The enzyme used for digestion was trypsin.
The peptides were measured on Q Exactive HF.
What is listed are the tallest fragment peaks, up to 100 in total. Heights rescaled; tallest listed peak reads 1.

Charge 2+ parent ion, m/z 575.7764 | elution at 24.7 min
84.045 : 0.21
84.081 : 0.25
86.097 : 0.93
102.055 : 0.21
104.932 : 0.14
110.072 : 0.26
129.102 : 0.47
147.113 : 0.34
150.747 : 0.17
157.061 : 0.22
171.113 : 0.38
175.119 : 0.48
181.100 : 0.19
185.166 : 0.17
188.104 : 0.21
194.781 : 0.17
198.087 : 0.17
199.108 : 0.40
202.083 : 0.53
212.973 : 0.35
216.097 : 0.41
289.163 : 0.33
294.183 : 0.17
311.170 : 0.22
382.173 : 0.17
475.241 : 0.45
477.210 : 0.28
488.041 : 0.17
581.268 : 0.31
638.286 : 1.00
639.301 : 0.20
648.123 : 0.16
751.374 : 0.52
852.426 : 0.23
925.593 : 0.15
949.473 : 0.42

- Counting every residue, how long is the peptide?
  Residue count: 10.

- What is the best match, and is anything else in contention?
  SNPTIGYENR
Assignment confidence: near certain, 99%

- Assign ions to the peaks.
  84.045: E-18 immonium, 86.097: L/I immonium, 102.055: E immonium, 171.113: IG internal, 175.119: y1, 199.108: PT internal, 202.083: b2, 289.163: y2, 382.173: b4-18, 475.241: y8^2+, 581.268: y4, 638.286: y5, 751.374: y6, 852.426: y7, 949.473: y8